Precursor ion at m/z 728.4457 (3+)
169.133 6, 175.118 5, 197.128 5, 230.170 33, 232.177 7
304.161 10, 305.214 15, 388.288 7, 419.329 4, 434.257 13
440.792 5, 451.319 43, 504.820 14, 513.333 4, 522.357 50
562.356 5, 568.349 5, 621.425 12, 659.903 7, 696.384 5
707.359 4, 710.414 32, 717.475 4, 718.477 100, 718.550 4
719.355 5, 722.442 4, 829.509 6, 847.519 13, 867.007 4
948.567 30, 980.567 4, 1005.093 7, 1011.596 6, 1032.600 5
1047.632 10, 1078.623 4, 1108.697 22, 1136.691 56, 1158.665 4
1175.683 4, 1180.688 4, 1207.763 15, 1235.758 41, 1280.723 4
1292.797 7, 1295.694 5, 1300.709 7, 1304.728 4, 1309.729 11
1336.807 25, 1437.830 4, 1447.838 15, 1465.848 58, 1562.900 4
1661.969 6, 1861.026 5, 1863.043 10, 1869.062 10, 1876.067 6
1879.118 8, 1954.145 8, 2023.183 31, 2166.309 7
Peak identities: 451.319 y1, 522.357 y2, 621.425 y3, 718.477 y4, 847.519 y5, 948.567 y6, 1047.632 y7, 1175.683 y8, 440.792 b2++, 504.820 b3++, 1136.691 b4, 1235.758 b5, 1336.807 b6, 1465.848 b7, 1562.900 b8, 1661.969 b9, 867.007 b10++, 829.509 y5-H2O, 1158.665 y8-NH3, 659.903 b6-H2O++, 1447.838 b7-H2O, 1108.697 a4, 1207.763 a5, 722.442 parent-H2O+++, 169.133 internal PV-CO, 197.128 internal PV, 305.214 whole tag
Proposed sequence: (+304.21)-E(+14.02)K(+304.21)QQVTEPVAK(+304.21) - 0.80

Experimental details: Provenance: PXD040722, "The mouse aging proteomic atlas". Species of origin: Mus musculus. Recorded for this sample: strain: C57BL/6J; genotype: wild type; mixed in run: ages 6, 15, 24 and 30 months. Cleavage enzyme: trypsin. Source instrument: Orbitrap Fusion Lumos.